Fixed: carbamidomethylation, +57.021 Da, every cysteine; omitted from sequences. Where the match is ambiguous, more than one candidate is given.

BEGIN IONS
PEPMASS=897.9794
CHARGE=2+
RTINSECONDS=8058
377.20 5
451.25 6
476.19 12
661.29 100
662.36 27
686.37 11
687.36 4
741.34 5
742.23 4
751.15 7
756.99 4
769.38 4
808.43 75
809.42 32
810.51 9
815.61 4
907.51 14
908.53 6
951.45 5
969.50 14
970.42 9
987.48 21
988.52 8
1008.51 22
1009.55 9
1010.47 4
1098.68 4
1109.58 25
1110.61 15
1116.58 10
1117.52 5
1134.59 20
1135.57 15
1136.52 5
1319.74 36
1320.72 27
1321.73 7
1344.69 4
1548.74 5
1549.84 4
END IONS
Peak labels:
ion	m/z
y_3	451.25
b_5	476.19
y_5	661.29
y_5 iso1	662.36
b_7	686.37
b_7 iso1	687.36
b_14²⁺	751.15
b_8-H2O	769.38
y_6	808.43
y_6 iso1	809.42
y_7	907.51
y_7 iso1	908.53
b_10-H2O	969.50
b_10-H2O iso1	970.42
b_10	987.48
b_10 iso1	988.52
y_8	1008.51
y_8 iso1	1009.55
y_9	1109.58
y_9 iso1	1110.61
b_11-H2O	1116.58
b_11-H2O iso1	1117.52
b_11	1134.59
b_11 iso1	1135.57
y_11	1319.74
y_11 iso1	1320.72
b_13	1344.69
y_14	1548.74
y_14 iso1	1549.84
Proposed peptide: VFGGDPITTVFPLRFE - 0.99
Chemical formula: C86H127N19O23
Share of listed intensity explained: 91%
Cleavages seen: 9 of 15
Protein match: Uncharacterized protein (B9G79_13440, A0A1Z3NAK8)
Residues: 251-266
Order not shown by the fragments: V1-F2, G3-D5, P6-I7, P12-L13, F15-E16

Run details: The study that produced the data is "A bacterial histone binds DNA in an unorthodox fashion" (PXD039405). The sample: organism: Bdellovibrio bacteriovorus; material: cells; extract: sucrose gradient top fraction (soluble cytosolic proteins); method: LTQ Orbitrap Velos, CID, 120 min stepped gradient. Enzyme used for proteolysis: trypsin. MS2 fragmentation method: CID. Low-resolution MS/MS; allow 0.5 m/z on fragment masses.